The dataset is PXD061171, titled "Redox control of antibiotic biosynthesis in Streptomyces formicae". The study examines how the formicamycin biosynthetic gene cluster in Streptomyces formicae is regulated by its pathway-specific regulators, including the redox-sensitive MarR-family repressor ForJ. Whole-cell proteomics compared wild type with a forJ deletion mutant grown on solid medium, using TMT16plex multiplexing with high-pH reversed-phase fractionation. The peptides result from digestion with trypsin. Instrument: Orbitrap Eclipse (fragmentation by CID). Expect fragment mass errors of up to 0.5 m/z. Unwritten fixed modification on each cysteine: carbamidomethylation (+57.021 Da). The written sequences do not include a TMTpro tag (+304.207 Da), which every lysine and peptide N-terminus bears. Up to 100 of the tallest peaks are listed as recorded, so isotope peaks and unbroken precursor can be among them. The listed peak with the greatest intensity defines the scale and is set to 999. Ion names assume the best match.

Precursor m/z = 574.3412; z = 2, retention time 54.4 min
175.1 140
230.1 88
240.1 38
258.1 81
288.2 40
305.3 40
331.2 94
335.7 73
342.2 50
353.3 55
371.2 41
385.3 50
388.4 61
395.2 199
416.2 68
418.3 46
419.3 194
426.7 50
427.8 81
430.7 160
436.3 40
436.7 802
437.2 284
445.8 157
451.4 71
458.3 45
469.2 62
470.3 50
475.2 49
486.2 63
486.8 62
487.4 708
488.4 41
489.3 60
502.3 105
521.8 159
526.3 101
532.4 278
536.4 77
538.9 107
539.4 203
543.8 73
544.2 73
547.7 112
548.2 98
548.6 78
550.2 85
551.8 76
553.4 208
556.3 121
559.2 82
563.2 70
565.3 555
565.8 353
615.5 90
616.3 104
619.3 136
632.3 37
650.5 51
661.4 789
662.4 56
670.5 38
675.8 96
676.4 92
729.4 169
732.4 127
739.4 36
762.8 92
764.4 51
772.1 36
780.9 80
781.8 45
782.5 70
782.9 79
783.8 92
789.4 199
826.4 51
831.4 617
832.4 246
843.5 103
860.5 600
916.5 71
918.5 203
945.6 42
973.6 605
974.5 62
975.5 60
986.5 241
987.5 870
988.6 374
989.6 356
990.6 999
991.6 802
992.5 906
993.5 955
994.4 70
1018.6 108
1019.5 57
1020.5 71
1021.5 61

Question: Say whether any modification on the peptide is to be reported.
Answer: Nope.

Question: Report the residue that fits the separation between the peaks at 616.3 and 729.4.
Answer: The step is 113.1; leucine or isoleucine (L/I) has residue mass 113.1 and matches it.

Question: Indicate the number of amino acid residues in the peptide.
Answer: Residues: 7.

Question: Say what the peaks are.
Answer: 175.1 = y1, 288.2 = y2, 487.4 = y4, 616.3 = y5, 729.4 = y6, 419.3 = b1, 532.4 = b2, 661.4 = b3, 789.4 = b4, 860.5 = b5, 973.6 = b6, 342.2 = y3-NH3, 843.5 = b5-NH3, 945.6 = a6, 565.3 = precursor-H2O^2, 488.4 = y4 13C, 662.4 = b3 13C, 974.5 = b6 13C

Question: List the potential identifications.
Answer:
- NIEQAIR - 99%

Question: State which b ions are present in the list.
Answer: b1, b2, b3, b4, b5 and b6.

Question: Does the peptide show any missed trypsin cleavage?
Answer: No.

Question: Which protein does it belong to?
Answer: Ribosome-recycling factor (frr, A0A291QH91), residues 77 to 83.